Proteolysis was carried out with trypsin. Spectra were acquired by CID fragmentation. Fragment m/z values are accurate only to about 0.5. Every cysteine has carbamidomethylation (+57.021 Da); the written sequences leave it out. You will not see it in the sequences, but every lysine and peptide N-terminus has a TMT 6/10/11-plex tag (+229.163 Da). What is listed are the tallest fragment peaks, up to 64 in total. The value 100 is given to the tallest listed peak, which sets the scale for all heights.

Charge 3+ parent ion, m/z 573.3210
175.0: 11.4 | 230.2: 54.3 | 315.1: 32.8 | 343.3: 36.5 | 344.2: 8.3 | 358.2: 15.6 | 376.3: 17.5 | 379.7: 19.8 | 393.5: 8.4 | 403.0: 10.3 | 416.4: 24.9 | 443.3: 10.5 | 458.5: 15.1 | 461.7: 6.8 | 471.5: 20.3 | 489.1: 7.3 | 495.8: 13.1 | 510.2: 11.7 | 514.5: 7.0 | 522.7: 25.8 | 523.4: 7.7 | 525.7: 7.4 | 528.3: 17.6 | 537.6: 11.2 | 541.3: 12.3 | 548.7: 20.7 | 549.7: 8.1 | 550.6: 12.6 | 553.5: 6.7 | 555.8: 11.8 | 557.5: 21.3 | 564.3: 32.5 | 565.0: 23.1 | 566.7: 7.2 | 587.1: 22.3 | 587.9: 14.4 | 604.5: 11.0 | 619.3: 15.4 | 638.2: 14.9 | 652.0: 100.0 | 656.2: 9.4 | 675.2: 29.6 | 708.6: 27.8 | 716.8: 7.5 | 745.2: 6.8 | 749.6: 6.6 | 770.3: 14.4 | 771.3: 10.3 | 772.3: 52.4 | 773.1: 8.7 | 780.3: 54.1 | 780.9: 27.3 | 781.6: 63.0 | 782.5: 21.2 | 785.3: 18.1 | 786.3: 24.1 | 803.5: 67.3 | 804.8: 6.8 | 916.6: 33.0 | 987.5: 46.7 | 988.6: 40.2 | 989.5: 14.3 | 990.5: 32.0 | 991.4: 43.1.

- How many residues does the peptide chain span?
  10 residues.

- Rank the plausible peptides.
  KQAEEEELQR
Chance of being right: 99%

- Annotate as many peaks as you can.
  175.0 y1, 358.2 b2^2, 416.4 y3, 522.7 b5^2, 566.7 y9^2, 587.1 b6^2 or b1, 652.0 b7^2, 708.6 b8^2, 772.3 b9^2, 786.3 b3 or y6-NH3, 803.5 y6

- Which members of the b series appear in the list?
  b2, b5, b7, b8 and b9.

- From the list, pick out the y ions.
  y1, y3, y6 and y9.

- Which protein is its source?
  Rabenosyn-5 (Rbsn, Q80Y56, Mus musculus), residues 509 to 518.

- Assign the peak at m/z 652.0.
  m/z: 652.0 | Ion: b7^2 | Description: the first 7 residues (KQAEEEE), charge 2+